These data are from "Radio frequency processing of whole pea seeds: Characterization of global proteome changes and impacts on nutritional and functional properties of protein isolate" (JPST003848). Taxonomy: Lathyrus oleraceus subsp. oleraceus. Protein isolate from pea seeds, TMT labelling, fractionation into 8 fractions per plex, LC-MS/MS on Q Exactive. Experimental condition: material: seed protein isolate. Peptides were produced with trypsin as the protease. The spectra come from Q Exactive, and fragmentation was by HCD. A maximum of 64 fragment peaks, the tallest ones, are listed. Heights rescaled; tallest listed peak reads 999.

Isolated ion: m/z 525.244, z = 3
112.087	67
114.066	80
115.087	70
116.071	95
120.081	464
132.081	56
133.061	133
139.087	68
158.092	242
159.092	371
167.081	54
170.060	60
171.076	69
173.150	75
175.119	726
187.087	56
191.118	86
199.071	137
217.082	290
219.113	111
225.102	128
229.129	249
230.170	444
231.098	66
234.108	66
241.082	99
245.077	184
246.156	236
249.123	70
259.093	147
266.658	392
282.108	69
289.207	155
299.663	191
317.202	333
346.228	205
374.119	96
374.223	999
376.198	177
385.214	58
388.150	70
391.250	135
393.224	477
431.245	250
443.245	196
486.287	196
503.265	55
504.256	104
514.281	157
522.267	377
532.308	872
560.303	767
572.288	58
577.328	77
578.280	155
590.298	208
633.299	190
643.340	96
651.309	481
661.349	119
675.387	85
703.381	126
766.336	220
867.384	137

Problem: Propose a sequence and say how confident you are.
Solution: (tmt)-SGWM(ox)TDEEFAR
Assignment confidence: 0.99
Other contenders: none found

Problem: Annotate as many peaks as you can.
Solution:
112.09,immonium R-NH3
120.08,immonium F
158.09,y1-NH3
159.09,immonium W
175.12,y1
191.12,int FA-CO
199.07,int TD-H2O
217.08,int TD
219.11,int FA
229.13,y2-NH3
230.17,tag ion
231.10,int EE-CO
241.08,int EE-H2O
245.08,int DE
246.16,y2
259.09,int EE
289.21,a1
317.20,b1
346.23,a2
374.12,int DEE
374.22,b2
376.20,y3-NH3
393.22,y3
504.26,y4-H2O
522.27,y4
532.31,a3
560.30,b3
633.30,y5-H2O
643.34,b4-CH4SO
651.31,y5
766.34,y6
867.38,y7

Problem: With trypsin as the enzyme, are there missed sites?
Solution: No missed cleavages.

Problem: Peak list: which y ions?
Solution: y1, y2, y3, y4, y5, y6 and y7.